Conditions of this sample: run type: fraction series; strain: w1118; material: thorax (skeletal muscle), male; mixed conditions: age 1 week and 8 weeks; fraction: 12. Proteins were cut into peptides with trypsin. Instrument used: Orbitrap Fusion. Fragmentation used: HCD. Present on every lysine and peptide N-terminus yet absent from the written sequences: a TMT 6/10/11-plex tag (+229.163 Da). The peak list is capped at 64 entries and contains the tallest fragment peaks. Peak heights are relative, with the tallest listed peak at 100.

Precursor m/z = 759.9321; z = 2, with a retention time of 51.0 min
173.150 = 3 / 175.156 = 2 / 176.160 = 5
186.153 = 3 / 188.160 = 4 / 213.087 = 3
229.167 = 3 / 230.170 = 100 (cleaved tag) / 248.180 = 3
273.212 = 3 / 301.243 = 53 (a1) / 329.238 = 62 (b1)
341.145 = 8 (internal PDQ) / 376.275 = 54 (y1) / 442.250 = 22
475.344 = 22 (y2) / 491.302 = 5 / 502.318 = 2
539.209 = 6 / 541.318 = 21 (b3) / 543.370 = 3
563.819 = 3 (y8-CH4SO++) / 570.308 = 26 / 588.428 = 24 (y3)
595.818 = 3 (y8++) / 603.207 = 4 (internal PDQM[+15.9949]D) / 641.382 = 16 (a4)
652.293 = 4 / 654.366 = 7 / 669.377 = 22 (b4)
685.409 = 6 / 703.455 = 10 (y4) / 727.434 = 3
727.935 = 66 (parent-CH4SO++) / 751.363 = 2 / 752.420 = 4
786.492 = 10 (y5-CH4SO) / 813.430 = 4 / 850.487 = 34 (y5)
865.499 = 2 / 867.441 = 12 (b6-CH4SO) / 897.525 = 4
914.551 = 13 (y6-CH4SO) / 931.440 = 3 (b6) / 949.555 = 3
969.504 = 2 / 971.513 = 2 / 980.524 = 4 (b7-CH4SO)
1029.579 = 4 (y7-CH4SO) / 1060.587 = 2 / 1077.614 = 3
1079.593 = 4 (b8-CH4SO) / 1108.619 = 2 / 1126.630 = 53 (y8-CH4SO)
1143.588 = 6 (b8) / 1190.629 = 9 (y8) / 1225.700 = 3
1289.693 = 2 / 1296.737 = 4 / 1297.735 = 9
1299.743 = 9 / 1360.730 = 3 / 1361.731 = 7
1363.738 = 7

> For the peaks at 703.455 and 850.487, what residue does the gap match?
Observed difference: 147.032. Matching residue: methionine (M) with oxidation. Residue mass: 147.035.

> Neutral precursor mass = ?
1517.850 Da, found by subtracting 1.00728 from the m/z and multiplying the difference by 2.

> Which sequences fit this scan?
#1 VPDQM[+15.9949]DIVK (99%)

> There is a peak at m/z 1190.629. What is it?
The peak at m/z 1190.629 is assigned to y8, which represents the last 8 residues (PDQMDIVK), charge 1+.

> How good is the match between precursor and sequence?
The computed m/z is 759.9337; the error is therefore -2.1 ppm.